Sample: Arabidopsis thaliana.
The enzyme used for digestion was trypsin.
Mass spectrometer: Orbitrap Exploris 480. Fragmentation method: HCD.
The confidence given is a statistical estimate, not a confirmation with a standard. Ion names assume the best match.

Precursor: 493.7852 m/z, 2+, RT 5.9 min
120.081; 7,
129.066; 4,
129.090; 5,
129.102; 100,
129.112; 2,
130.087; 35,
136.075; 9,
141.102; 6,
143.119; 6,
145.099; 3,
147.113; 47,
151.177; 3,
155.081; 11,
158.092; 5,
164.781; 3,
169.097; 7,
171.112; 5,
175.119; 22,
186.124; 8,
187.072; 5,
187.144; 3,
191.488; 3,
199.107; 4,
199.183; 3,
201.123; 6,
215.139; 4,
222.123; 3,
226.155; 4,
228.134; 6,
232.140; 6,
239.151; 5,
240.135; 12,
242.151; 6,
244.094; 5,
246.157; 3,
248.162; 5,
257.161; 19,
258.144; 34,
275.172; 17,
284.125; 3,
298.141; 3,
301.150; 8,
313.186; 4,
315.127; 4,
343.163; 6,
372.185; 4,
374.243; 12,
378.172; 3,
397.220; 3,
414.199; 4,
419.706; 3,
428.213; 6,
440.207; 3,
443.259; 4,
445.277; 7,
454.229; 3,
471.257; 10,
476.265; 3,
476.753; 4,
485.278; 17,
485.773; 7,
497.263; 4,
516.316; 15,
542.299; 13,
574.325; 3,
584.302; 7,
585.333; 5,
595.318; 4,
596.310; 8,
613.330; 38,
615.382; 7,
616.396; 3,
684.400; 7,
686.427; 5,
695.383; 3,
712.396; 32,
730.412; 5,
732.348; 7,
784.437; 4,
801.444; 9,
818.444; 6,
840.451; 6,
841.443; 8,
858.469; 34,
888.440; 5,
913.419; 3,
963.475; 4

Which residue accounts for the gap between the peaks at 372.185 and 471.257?
Observed 99.072, residue mass 99.068, matched to valine (V).

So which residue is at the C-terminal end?
Lysine (K).

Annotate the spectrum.
- 147.113: y1 +K
- 275.172: y2 +Q
- 374.243: y3 +V
- 445.277: y4 +A
- 516.316: y5 +A
- 615.382: y6 +V
- 686.427: y7 +A
- 801.444: y8 +D
- 858.469: y9 +G
- 186.124: b2 +KG
- 301.150: b3 +D
- 372.185: b4 +A
- 471.257: b5 +V
- 542.299: b6 +A
- 613.330: b7 +A
- 712.396: b8 +V
- 840.451: b9 +Q
- 129.102: y1-H2O
- 130.087: y1-NH3
- 257.161: y2-H2O
- 258.144: y2-NH3
- 841.443: y9-NH3
- 169.097: b2-NH3
- 284.125: b3-NH3
- 454.229: b5-NH3
- 595.318: b7-H2O
- 596.310: b7-NH3
- 695.383: b8-NH3
- 443.259: a5
- 585.333: a7
- 684.400: a8
- 485.278: precursor-NH3^2
- 143.119: int AV-CO
- 171.112: int AV
- 187.072: int DA
- 228.134: int VQ
- 242.151: int AVA
- 244.094: int GDA
- 313.186: int AVAA
- 343.163: int GDAV

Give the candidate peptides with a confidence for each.
1) KGDAVAAVQK, probability 99%

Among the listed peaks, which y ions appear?
y1, y2, y3, y4, y5, y6, y7, y8 and y9.

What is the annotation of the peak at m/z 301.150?
m/z 301.150 corresponds to b3, i.e. the first 3 residues (KGD), charge 1+.

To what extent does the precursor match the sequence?
The m/z should be 493.7851 in theory, so the error is +0.2 ppm.

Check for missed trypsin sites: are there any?
1 skipped, after K1.